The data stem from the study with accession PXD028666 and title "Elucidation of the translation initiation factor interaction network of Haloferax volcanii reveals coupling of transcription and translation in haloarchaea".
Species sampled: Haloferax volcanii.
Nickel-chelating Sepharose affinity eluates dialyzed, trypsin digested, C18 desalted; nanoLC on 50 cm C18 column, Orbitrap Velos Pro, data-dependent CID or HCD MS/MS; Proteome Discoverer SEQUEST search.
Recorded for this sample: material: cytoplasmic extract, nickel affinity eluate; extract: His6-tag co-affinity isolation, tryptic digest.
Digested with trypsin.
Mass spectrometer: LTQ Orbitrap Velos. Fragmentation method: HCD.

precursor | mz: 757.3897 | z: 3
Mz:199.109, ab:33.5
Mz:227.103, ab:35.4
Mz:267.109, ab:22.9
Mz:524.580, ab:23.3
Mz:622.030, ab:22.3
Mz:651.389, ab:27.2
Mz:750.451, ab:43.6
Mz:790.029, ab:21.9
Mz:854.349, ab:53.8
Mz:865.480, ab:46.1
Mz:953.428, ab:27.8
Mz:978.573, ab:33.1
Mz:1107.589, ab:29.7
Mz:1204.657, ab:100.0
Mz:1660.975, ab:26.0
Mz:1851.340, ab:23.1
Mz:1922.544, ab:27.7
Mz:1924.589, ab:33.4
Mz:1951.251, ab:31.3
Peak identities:
mz,ion
651.389,y5
750.451,y6
865.480,y7
978.573,y8
1107.589,y9
1204.657,y10
267.109,b2
854.349,b7
953.428,b8
199.109,internal PE-CO
227.103,internal PE
Top hit: EHTELDEVLPELDVLYVTR
Reliability: confident, 99%
Other contenders: nothing close
Theoretical neutral mass: 2269.1478 Da | Error: -0.2 ppm | Cleavages seen: 9 of 18 | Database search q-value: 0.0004 | From protein: Aspartate carbamoyltransferase (pyrB, A0A558G866) | Species: Haloferax volcanii | Precursor neutral mass: 2269.147 Da